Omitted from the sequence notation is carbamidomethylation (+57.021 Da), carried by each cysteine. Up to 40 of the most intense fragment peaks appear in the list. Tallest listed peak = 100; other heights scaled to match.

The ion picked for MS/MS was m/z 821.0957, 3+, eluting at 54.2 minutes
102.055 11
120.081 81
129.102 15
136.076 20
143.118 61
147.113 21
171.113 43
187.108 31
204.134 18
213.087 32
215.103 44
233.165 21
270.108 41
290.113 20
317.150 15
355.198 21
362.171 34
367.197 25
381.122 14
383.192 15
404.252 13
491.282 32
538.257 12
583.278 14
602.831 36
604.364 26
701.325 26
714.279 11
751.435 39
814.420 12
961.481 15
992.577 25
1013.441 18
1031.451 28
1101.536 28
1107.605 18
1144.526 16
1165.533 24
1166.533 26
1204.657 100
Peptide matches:
* GIETGSEDLEILPN[Deamidated]GLAFISSGLK, probability 90%
Modified residues: deamidation on N14
Chemical formula: C109H177N25O39
Monoisotopic mass: 2460.2636 Da
Explained intensity: 61%
Backbone bonds with an ion: 11 of 23
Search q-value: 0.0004
Source protein: Serum paraoxonase/arylesterase 1 (PON1, P27169)
Residues: 47-70
Precursor neutral mass: 2460.265 Da
Order not shown by the fragments: G1-I2, E3-E10, G15-A17, S21-L23
Identified fragments:
147.113  y1
404.252  y4
491.282  y5
604.364  y6
751.435  y7
992.577  y10
1107.605  y11
1204.657  y12
602.831  y12^2
171.113  b2
1031.451  b10
1144.526  b11
129.102  y1-18
383.192  b4-18
1013.441  b10-18
143.118  a2
213.087  PN[Deamidated] internal
270.108  PN[Deamidated]G internal
102.055  immonium E
120.081  immonium F

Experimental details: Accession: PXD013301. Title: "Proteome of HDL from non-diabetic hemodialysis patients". Species sampled: Homo sapiens. Recorded for this sample: material: HDL from plasma; clinical group: hemodialysis, non-diabetic. Proteolysis was carried out with trypsin. The mass spectrometer was Q Exactive.